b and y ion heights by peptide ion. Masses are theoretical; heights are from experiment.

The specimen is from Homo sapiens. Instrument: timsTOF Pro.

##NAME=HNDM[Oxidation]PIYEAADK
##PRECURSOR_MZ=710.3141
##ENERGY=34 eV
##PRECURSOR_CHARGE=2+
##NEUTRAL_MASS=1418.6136
| Peak m/z | relative abundance | Ion |
| ----- | ----- | ----- |
| 252.109 | 72 | b2 |
| 262.140 | 75 | y2 |
| 367.136 | 74 | b3 |
| 404.214 | 81 | y4 |
| 514.171 | 100 | b4 |
| 533.257 | 60 | y5 |
| 696.320 | 31 | y6 |
| 724.308 | 35 | b6 |
| 809.404 | 84 | y7 |
| 887.372 | 44 | b7 |
| 906.457 | 62 | y8 |
| 1016.414 | 54 | b8 |
| 1053.492 | 15 | y9 |
| 1087.451 | 15 | b9 |
| 1168.519 | 68 | y10 |
| 1282.562 | 72 | y11 |
//

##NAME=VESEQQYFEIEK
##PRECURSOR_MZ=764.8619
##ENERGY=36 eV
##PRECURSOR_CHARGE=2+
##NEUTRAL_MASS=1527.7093
| Peak m/z | relative abundance | Ion |
| ----- | ----- | ----- |
| 229.118 | 64 | b2 |
| 276.155 | 37 | y2 |
| 316.150 | 54 | b3 |
| 389.239 | 68 | y3 |
| 445.193 | 38 | b4 |
| 518.282 | 100 | y4 |
| 573.251 | 10 | b5 |
| 665.350 | 84 | y5 |
| 828.414 | 30 | y6 |
| 956.472 | 10 | y7 |
| 1084.531 | 10 | y8 |
| 1300.606 | 31 | y10 |
//

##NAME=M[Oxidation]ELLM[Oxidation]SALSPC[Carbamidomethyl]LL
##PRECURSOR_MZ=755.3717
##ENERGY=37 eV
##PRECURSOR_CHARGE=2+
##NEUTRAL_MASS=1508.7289
| Peak m/z | relative abundance | Ion |
| ----- | ----- | ----- |
| 245.186 | 41 | y2 |
| 277.085 | 69 | b2 |
| 390.169 | 23 | b3 |
| 405.217 | 60 | y3 |
| 502.269 | 100 | y4 |
| 503.253 | 50 | b4 |
| 589.301 | 66 | y5 |
| 650.289 | 76 | b5 |
| 737.321 | 46 | b6 |
| 773.423 | 30 | y7 |
| 808.358 | 40 | b7 |
| 921.442 | 25 | b8 |
| 1008.474 | 53 | b9 |
//

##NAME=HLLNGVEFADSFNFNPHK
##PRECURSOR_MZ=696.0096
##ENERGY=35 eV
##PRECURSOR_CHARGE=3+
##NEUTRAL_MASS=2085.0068
| Peak m/z | relative abundance | Ion |
| ----- | ----- | ----- |
| 251.150 | 17 | b2 |
| 284.172 | 24 | y2 |
| 317.687 | 4 | b6++ |
| 364.234 | 15 | b3 |
| 378.693 | 24 | y6++ |
| 381.224 | 36 | y3 |
| 382.208 | 31 | b7++ |
| 455.743 | 18 | b8++ |
| 478.277 | 16 | b4 |
| 491.261 | 23 | b9++ |
| 495.267 | 18 | y4 |
| 495.743 | 16 | y8++ |
| 535.299 | 28 | b5 |
| 548.775 | 13 | b10++ |
| 553.257 | 19 | y9++ |
| 588.775 | 19 | y10++ |
| 634.367 | 59 | b6 |
| 642.336 | 21 | y5 |
| 662.309 | 19 | y11++ |
| 726.831 | 19 | y12++ |
| 756.379 | 27 | y6 |
| 763.410 | 100 | b7 |
| 804.876 | 12 | y14++ |
| 861.897 | 26 | y15++ |
| 903.447 | 25 | y7 |
| 910.478 | 27 | b8 |
| 918.439 | 19 | y16++ |
| 981.515 | 14 | b9 |
| 990.479 | 49 | y8 |
| 1096.542 | 9 | b10 |
| 1105.506 | 14 | y9 |
| 1176.543 | 3 | y10 |
| 1183.574 | 6 | b11 |
| 1323.612 | 8 | y11 |
| 1330.643 | 6 | b12 |
| 1444.686 | 14 | b13 |
//

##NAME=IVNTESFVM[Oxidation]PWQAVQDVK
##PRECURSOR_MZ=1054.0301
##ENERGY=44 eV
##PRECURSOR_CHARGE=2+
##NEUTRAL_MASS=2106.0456
| Peak m/z | relative abundance | Ion |
| ----- | ----- | ----- |
| 428.250 | 32 | b4 |
| 489.267 | 96 | y4 |
| 588.335 | 58 | y5 |
| 644.325 | 64 | b6 |
| 659.372 | 37 | y6 |
| 787.431 | 100 | y7 |
| 791.393 | 69 | b7 |
| 890.462 | 32 | b8 |
| 973.510 | 14 | y8 |
| 1037.497 | 75 | b9 |
| 1070.563 | 74 | y9 |
| 1217.598 | 42 | y10 |
| 1316.667 | 12 | y11 |
| 1550.767 | 30 | y13 |
//

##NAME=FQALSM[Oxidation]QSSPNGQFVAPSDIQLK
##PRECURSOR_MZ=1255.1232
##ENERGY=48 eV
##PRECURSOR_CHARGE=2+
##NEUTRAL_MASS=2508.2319
| Peak m/z | relative abundance | Ion |
| ----- | ----- | ----- |
| 276.134 | 33 | b2 |
| 347.171 | 61 | b3 |
| 388.255 | 100 | y3 |
| 460.255 | 34 | b4 |
| 501.340 | 25 | y4 |
| 547.287 | 17 | b5 |
| 616.366 | 42 | y5 |
| 694.323 | 39 | b6 |
| 703.398 | 19 | y6 |
| 800.451 | 94 | y7 |
| 822.381 | 31 | b7 |
| 871.488 | 67 | y8 |
| 909.413 | 49 | b8 |
| 970.557 | 31 | y9 |
| 996.445 | 8 | b9 |
| 1117.625 | 35 | y10 |
| 1207.541 | 9 | b11 |
| 1264.563 | 20 | b12 |
| 1302.705 | 31 | y12 |
| 1392.621 | 30 | b13 |
| 1416.748 | 40 | y13 |
| 1638.758 | 10 | b15 |
//

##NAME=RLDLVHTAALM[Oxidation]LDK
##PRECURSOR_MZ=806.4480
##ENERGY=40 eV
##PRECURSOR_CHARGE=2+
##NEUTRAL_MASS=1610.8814
| Peak m/z | relative abundance | Ion |
| ----- | ----- | ----- |
| 262.140 | 72 | y2 |
| 375.224 | 100 | y3 |
| 385.219 | 93 | b3 |
| 498.303 | 31 | b4 |
| 522.259 | 64 | y4 |
| 597.372 | 88 | b5 |
| 635.343 | 17 | y5 |
| 706.380 | 46 | y6 |
| 734.431 | 41 | b6 |
| 777.417 | 43 | y7 |
| 835.478 | 39 | b7 |
| 878.465 | 44 | y8 |
| 906.516 | 39 | b8 |
| 977.553 | 30 | b9 |
| 1015.524 | 33 | y9 |
| 1090.637 | 47 | b10 |
| 1227.677 | 17 | y11 |
| 1237.672 | 7 | b11 |
//